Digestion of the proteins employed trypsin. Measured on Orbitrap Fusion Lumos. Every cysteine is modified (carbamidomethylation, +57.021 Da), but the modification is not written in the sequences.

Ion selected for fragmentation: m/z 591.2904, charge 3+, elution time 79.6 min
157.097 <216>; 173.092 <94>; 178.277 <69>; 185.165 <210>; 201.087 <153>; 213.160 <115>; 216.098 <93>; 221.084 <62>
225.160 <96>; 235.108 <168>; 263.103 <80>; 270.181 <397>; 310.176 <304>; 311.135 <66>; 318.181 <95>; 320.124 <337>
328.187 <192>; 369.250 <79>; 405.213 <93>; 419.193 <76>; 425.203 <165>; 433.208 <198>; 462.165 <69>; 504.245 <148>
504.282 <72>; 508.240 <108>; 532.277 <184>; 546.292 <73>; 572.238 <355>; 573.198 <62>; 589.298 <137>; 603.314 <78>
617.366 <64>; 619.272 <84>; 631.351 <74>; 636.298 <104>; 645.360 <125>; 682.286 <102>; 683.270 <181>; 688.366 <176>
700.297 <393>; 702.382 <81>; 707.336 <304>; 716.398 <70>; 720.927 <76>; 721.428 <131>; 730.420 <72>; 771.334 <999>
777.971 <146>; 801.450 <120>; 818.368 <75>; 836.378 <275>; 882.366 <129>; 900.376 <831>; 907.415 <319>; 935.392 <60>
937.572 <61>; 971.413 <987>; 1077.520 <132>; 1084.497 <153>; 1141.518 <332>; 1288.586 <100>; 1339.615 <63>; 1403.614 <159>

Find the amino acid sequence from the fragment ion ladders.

The uncharged mass of the precursor at m/z 591.2904 (3+) is 1770.849 Da.

y ladder as read from the C-terminus, with water plus a proton (19.018) as the base:
y2 310.176: +291.158 = possibly K + Y (order not shown)
y3 425.203: +115.027 = D
y4 572.238: +147.035 = M(+15.99)
y5 700.297: +128.059 = Q
y6 771.334: +71.037 = A
y7 900.376: +129.042 = E
y8 971.413: +71.037 = A
y9 1084.497: +113.084 = L/I
y10 1141.518: +57.021 = G
y11 1288.586: +147.068 = F
y12 1403.614: +115.028 = D
Gap from the last y ion to MH+: 368.24 = a gap, left open

Reading from the N-terminal end, the b series starts at a proton (1.007):
b 157.097: +156.090 = possibly R, or G + V (order not shown)
b 270.181: +113.084 = L/I
b 369.250: +99.069 = V
b 631.351: +262.101 = possibly D + F (order not shown)
b 688.366: +57.015 = G
b 801.450: +113.084 = L/I

Sequence with mass gaps: [gap 156.090]LVDFGLAEAQM[Oxidation]D[gap 291.158]. Each L may be isoleucine.

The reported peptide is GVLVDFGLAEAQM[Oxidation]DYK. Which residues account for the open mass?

156.090 Da is GV, whose residues add up to 156.090.
291.158 Da is YK, whose residues add up to 291.158.
The whole peptide comes to 1770.850 Da, against 1770.849 measured.

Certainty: very strong, 99%
Peak labels:
157.097,b2+
173.092,internal AE-CO
185.165,internal VL-CO
201.087,internal AE
213.160,internal VL
235.108,internal DF-CO
263.103,internal DF
270.181,b3+
310.176,y2+
318.181,internal FGL
320.124,internal DFG
328.187,internal LVD
369.250,b4+
419.193,internal VDFG
425.203,y3+
433.208,internal DFGL
462.165,internal AQM[Oxidation]D
508.240,y4-CH4SO+
572.238,y4+
631.351,b6+
636.298,y5-CH4SO+
682.286,y5-H2O+
683.270,y5-NH3+
688.366,b7+
700.297,y5+
707.336,y6-CH4SO+
771.334,y6+
801.450,b8+
836.378,y7-CH4SO+
882.366,y7-H2O+
900.376,y7+
907.415,y8-CH4SO+
971.413,y8+
1077.520,y10-CH4SO+
1084.497,y9+
1141.518,y10+
1288.586,y11+
1339.615,y12-CH4SO+
1403.614,y12+